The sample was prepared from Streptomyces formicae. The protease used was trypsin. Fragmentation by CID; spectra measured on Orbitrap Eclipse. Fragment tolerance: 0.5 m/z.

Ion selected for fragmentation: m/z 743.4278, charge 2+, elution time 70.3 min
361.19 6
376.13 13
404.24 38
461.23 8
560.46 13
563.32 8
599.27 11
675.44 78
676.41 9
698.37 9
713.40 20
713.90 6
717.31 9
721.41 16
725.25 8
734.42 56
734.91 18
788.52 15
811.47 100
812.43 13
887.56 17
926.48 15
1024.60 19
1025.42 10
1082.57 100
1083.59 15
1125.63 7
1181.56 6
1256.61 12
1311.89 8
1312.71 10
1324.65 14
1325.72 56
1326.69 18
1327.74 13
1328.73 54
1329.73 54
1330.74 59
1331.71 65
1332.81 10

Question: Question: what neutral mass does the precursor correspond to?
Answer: The expression (m/z − 1.00728) × 2 evaluates to 1484.841 Da.

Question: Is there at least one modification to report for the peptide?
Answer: Yes. Reportable: a TMTpro tag on the N-terminus.

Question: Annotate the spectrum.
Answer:
- y2 +WR, 361.19
- y4 +HT, 599.27
- y5 +V, 698.37
- y6 +I, 811.47
- y7 +D, 926.48
- y9 +GV, 1082.57
- b1 +(tmtpro)-V, 404.24
- b2 +G, 461.23
- b3 +V, 560.46
- b4 +D, 675.44
- b5 +I, 788.52
- b6 +V, 887.56
- b7 +H, 1024.60
- b8 +T, 1125.63
- b8²⁺, 563.32
- b9 +W, 1311.89
- precursor-H2O²⁺, 734.42
- b4 iso1, 676.41
- y6 iso1, 812.43
- b7 iso1, 1025.42
- y9 iso1, 1083.59

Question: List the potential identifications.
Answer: (tmtpro)-VGVDIVHTWR
Confidence: almost certain

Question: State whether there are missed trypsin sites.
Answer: None.

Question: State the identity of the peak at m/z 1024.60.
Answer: m/z 1024.60, ion b7, the first 7 residues (VGVDIVH), charge 1+.

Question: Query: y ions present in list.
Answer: y2, y4, y5, y6, y7 and y9.

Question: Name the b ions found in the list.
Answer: b1, b2, b3, b4, b5, b6, b7, b8 and b9.